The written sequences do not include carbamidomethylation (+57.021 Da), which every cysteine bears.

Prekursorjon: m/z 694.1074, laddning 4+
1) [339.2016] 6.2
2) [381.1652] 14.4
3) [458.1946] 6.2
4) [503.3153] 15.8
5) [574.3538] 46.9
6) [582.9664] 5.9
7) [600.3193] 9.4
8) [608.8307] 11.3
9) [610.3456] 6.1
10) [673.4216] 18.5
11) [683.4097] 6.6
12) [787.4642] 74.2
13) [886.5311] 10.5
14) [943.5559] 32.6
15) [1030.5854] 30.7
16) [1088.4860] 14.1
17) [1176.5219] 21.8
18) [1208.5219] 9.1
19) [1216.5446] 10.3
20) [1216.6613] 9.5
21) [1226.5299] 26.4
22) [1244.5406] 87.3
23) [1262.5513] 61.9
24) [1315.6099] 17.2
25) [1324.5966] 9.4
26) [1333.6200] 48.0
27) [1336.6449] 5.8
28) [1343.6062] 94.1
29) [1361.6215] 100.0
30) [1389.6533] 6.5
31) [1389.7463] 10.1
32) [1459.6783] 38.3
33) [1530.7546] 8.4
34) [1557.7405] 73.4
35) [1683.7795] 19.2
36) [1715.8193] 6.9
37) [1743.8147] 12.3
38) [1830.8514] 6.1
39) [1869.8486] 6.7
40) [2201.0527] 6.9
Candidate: HGWVLGEHGDSSVPVWSGVNVAGVSLK
Estimated probability: 0.90
Formula: C125H189N35O37
Calculated mass: 2772.3984 Da
Precursor mass error: +0.8 ppm
Bonds covered: 12 of 26
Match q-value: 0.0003
Source protein: L-lactate dehydrogenase A chain (Ldha, P06151)
Protein positions: 186-212
Taxon: Mus musculus
Measured neutral mass: 2772.400 Da
Stretches of unproven order: H1-W3, V4-D10, P14-V15, G23-K27
Assigned peaks: 381.1652 (b3), 503.3153 (y5), 574.3538 (y6), 600.3193 (y12-NH3++), 608.8307 (y12++), 673.4216 (y7), 787.4642 (y8), 886.5311 (y9), 943.5559 (y10), 1030.5854 (y11), 1088.4860 (b10), 1216.6613 (y12), 1244.5406 (b12-H2O), 1262.5513 (b12), 1333.6200 (a13), 1343.6062 (b13-H2O), 1361.6215 (b13), 1557.7405 (b15), 1715.8193 (a16), 1743.8147 (b16), 1830.8514 (b17), 1869.8486 (b18-H2O)

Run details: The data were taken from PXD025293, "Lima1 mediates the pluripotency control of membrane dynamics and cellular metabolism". Species: Mus musculus. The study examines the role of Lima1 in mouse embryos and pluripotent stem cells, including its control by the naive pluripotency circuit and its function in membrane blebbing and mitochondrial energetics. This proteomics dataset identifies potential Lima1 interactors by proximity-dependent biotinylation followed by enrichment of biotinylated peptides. Sample conditions: treatment: proximity-dependent biotinylation of Lima1 interactors; extract: anti-biotin antibody enrichment of biotinylated peptides. Digested with trypsin. Instrument: timsTOF Pro. Processing: isotope clusters collapsed and converted to charge 1; other peaks left as measured.